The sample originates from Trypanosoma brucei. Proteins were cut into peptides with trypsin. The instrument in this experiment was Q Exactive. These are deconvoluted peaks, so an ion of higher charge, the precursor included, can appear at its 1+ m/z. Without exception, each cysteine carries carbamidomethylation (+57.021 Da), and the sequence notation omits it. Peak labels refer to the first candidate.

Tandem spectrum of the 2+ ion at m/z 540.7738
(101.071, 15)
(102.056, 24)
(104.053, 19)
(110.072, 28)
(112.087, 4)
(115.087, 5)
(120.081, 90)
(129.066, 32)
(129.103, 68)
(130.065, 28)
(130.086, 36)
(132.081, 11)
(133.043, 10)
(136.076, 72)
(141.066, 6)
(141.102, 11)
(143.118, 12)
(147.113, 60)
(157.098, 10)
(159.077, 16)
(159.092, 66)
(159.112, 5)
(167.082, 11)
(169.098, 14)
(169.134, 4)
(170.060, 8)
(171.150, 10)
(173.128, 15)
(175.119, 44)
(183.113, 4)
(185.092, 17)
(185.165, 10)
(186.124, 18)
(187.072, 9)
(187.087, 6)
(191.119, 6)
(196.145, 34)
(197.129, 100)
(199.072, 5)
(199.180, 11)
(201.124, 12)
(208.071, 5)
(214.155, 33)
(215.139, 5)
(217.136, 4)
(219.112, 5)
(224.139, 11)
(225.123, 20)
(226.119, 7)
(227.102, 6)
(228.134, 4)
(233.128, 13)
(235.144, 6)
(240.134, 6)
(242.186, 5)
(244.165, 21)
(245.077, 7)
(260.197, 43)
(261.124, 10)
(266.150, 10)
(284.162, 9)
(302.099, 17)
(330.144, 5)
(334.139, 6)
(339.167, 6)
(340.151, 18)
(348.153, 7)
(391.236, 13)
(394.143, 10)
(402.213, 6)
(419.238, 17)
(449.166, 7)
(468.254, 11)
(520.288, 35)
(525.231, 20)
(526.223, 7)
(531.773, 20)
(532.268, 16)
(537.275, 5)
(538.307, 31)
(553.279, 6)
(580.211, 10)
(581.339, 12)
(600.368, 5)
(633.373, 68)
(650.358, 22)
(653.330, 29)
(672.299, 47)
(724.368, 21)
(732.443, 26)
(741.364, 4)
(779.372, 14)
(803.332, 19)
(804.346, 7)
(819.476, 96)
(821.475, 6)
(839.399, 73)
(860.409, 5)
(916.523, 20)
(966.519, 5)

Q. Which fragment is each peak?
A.
  101.071 a1
  104.053 immonium M
  120.081 immonium F
  129.103 y1-H2O
  130.086 y1-NH3
  147.113 y1
  214.155 a2
  224.139 b2-H2O
  225.123 b2-NH3
  242.186 y2-H2O
  260.197 y2
  302.099 int DAD
  334.139 int ADF
  339.167 b3-H2O
  340.151 b3-NH3
  391.236 y3
  394.143 int DFM
  449.166 int DADF
  525.231 b5-H2O
  531.773 precursor-H2O^2
  538.307 y4
  653.330 y5
  672.299 b6-H2O
  724.368 y6
  803.332 b7-H2O
  839.399 y7

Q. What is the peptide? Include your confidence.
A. QIDADFMLK
Estimated probability: 99%

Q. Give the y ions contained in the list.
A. y1, y2, y3, y4, y5, y6 and y7.

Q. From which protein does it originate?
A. Proteasome activator protein PA26 (Tb10.70.3660, Q38BM8), residues 185 to 193.

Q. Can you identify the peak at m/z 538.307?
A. For m/z 538.307, the assignment is y4: the last 4 residues (FMLK), charge 1+.

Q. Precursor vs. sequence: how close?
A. Using the theoretical m/z of 540.7733, one obtains an error of +0.8 ppm.